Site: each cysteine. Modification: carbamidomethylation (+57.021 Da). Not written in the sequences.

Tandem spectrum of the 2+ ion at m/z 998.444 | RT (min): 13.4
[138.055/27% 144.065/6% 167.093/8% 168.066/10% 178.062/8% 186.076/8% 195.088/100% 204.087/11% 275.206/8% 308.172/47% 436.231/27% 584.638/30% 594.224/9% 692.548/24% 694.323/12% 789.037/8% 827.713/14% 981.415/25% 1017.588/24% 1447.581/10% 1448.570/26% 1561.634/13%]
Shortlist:
  GHIQLSYTDGDDCGSDKK (0.90)
Mods: only the fixed ones
Organism: Mus musculus
Neutral mass: 1994.873 Da
Ion assignments:
167.093 a2
195.088 b2
275.206 y2
308.172 b3
436.231 b4
694.323 y6
1447.581 y13

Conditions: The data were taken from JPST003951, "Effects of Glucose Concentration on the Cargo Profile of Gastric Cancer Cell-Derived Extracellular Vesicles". The analysed material came from Mus musculus. EVs isolated from conditioned media of GAN-KP cells; proteins analysed by LC-MS/MS on a Q Exactive and searched against SwissProt Mus musculus. The sample: strain: GAN-KP gastric cancer cells; material: extracellular vesicles from conditioned medium. The sample was digested using trypsin. Source instrument: Q Exactive.